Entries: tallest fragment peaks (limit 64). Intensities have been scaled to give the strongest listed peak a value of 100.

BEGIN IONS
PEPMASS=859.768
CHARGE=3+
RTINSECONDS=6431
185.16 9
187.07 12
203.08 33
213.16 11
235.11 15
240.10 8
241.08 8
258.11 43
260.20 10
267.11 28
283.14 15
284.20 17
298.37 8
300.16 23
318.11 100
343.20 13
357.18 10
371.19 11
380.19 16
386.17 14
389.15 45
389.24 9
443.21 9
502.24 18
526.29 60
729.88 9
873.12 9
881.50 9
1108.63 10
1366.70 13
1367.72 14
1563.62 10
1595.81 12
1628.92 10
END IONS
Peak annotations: 260.20: y2; 389.24: y3; 526.29: y4; 881.50: y7; 1108.63: y9; 1366.70: y11; 1595.81: y13; 203.08: b2; 318.11: b3; 389.15: b4; 502.24: b5; 185.16: IV-CO internal; 187.07: AD internal; 213.16: IV internal; 235.11: AY internal; 240.10: QE-H2O internal; 258.11: QE internal; 267.11: HE internal; 284.20: AIV internal; 300.16: DAI internal; 371.19: QEL internal; 380.19: IHE internal
ID: MADAIVAYFTQEEVQELIHELK (confidence 0.99)
Elemental formula: C116H181N27O37S
Calculated monoisotopic mass: 2576.2832 Da
Explained intensity: 80%
Backbone bonds with an ion: 11 of 21
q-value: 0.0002
Protein's organism: Priestia megaterium
Precursor neutral mass: 2576.282 Da
Stretches of unproven order: M1-A2, V6-F9, T10-Q11, V14-Q15, E16-I18, L21-K22

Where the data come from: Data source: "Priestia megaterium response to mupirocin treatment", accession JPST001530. The specimen is from Priestia megaterium NBRC 15308 = ATCC 14581. Experimental condition: strain: NBRC 15308 (ATCC 14581). The protease used was trypsin. The data come from Q Exactive.